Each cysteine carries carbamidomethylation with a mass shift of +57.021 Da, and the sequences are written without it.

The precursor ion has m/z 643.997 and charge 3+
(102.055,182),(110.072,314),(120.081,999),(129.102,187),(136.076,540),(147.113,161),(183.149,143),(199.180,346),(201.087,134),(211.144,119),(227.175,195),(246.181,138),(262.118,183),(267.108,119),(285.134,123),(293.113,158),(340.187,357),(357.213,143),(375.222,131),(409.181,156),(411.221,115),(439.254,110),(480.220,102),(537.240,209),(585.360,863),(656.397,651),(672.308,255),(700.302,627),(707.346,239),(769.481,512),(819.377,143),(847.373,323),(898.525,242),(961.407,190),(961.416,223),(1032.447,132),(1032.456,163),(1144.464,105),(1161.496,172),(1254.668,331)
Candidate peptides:
- AAHEAGYFNAEIAPIEVK [0.99]
Modifications: none
Matched intensity: 84%
Protein match: 3-ketoacyl-CoA thiolase, mitochondrial (acaa2, Q7ZVG1)
Protein positions: 192-209
Stretches of unproven order: A1-E4, P14-I15
Peaks accounted for:
(102.055,182) (imm(E)),(110.072,314) (imm(H)),(120.081,999) (imm(F)),(129.102,187) (y1-H2O),(136.076,540) (imm(Y)),(147.113,161) (y1),(183.149,143) (int. PI-CO),(199.180,346) (n/a),(201.087,134) (int. EA),(211.144,119) (int. PI),(227.175,195) (n/a),(246.181,138) (y2),(262.118,183) (int. FN),(267.108,119) (int. HE),(285.134,123) (n/a),(293.113,158) (n/a),(340.187,357) (int. PIE),(357.213,143) (y3-H2O),(375.222,131) (y3),(409.181,156) (b4),(411.221,115) (int. EIAP),(439.254,110) (int. PIEV),(480.220,102) (b5),(537.240,209) (b6),(585.360,863) (y5),(656.397,651) (y6),(672.308,255) (a7),(700.302,627) (b7),(707.346,239) (n/a),(769.481,512) (y7),(819.377,143) (a8),(847.373,323) (b8),(898.525,242) (y8),(961.407,190) (n/a),(961.416,223) (b9),(1032.447,132) (n/a),(1032.456,163) (b10),(1144.464,105) (b11-NH3),(1161.496,172) (b11),(1254.668,331) (n/a)

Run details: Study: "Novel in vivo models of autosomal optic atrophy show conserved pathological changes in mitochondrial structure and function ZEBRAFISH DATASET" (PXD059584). The sample was prepared from Danio rerio. The protease here was trypsin. The instrument was Q Exactive. Fragment m/z values are singly charged equivalents where a charge could be assigned, and as recorded otherwise.